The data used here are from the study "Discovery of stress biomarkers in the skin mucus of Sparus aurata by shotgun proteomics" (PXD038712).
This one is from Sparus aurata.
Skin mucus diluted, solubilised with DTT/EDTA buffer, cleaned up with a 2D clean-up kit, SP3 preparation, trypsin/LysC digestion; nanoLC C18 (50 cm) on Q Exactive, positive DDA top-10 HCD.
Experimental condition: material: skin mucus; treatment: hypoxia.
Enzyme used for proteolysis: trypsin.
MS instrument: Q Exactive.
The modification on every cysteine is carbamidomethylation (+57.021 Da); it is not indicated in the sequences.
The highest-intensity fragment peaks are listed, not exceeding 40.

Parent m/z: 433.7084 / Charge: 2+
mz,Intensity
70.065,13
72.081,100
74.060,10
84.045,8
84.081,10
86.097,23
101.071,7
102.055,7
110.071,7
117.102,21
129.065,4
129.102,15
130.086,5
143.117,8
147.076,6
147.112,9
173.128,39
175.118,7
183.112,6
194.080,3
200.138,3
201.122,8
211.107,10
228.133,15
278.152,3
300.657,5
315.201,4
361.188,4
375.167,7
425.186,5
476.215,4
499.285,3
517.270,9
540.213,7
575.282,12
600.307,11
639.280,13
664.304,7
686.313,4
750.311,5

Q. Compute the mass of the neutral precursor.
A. In daltons, 865.402, from (m/z − 1.00728) × 2.

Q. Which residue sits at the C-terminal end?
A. Lysine (K)

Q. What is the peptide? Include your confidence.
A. VQVDM[Oxidation]MK, 90%; or VQVDMM[Oxidation]K, 10%

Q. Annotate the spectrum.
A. 72.081 is V immonium, 228.133 is b2, 129.102 is y1-H2O, 639.280 is y5, 575.282 is y5-CH4SO, 211.107 is b2-NH3, 84.081 is K-NH3 immonium, 147.112 is y1, 84.045 is Q-NH3 immonium, 540.213 is y4, 375.167 is y6-H2O^2, 101.071 is Q immonium, 425.186 is y3, 130.086 is y1-NH3, 750.311 is y6-NH3, 361.188 is y3-CH4SO, 476.215 is y4-CH4SO, 200.138 is a2, 278.152 is y2

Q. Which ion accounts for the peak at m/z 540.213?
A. m/z 540.213 is identified as y4, representing the last 4 residues (DMMK), charge 1+.

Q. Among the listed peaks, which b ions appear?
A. b2.

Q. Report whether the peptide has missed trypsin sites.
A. Count: 0.